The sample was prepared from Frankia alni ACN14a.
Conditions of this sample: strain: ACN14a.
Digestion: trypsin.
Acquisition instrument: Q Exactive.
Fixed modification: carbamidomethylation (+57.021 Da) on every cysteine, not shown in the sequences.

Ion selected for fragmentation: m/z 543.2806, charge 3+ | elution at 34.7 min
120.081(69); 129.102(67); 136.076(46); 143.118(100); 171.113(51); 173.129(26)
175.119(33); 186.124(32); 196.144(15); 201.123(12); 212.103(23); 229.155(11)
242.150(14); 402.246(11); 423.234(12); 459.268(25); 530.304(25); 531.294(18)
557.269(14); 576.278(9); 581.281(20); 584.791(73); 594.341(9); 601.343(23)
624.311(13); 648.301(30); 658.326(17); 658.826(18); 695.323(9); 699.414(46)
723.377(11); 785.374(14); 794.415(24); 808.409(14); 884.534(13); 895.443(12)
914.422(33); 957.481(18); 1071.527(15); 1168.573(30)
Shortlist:
#1 AVAAFPNYAEYQRK, probability 99%
Elemental formula: C75H110N20O21 | Theoretical neutral mass: 1626.8154 Da | Mass error: +2.8 ppm | Bond coverage: 9 of 13 | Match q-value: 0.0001 | Protein's organism: Frankia alni | Observed mass: 1626.820 Da
Assigned peaks: a2 = 143.118 | y9++ = 584.791 | F immonium = 120.081 | y1-H2O = 129.102 | b2 = 171.113 | Y immonium = 136.076 | y9 = 1168.573 | y6 = 794.415 | internal PN = 212.103 | y7 = 957.481 | y10++ M+1 = 658.826 | y10++ = 658.326 | y8 = 1071.527 | b3 = 242.150 | y5 = 723.377 | y9-NH3++ = 576.278 | y4 = 594.341